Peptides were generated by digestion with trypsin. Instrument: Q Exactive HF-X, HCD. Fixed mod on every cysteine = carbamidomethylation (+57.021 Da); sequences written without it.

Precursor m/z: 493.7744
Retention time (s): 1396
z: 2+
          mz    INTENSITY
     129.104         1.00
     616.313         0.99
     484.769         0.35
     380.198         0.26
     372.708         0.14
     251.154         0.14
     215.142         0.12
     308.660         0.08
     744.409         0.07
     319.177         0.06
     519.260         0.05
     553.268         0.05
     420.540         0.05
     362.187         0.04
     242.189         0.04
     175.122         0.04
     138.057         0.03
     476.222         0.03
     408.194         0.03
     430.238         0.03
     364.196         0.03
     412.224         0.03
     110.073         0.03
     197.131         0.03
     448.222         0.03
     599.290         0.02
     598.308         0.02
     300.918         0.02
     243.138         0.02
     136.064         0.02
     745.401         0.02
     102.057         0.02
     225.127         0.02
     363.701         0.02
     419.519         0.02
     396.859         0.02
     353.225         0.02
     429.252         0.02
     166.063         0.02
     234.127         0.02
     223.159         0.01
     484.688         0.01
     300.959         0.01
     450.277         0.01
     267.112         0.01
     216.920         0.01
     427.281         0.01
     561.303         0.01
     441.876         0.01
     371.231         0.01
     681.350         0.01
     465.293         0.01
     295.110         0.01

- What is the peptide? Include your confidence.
  ELKPAEGSR
Estimated confidence: near certain, 99%

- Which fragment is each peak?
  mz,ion
616.31,y6
484.77,p-H2O++
372.71,y7++
215.14,a2
308.66,y6++
744.41,y7
319.18,y3
519.26,y5
242.19,internal-LK
175.12,y1
364.20,y7-NH3++
448.22,y4
599.29,y6-NH3
598.31,y6-H2O
243.14,b2
102.06,a1
225.13,b2-H2O
363.70,y7-H2O++
353.23,b3-H2O
429.25,y8++
450.28,b4-H2O
371.23,b3

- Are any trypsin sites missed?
  No missed cleavages.

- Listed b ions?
  b2 and b3.

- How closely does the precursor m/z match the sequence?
  Theoretical m/z 493.7669; mass error +15.2 ppm.

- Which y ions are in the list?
  y1, y3, y4, y5, y6, y7 and y8.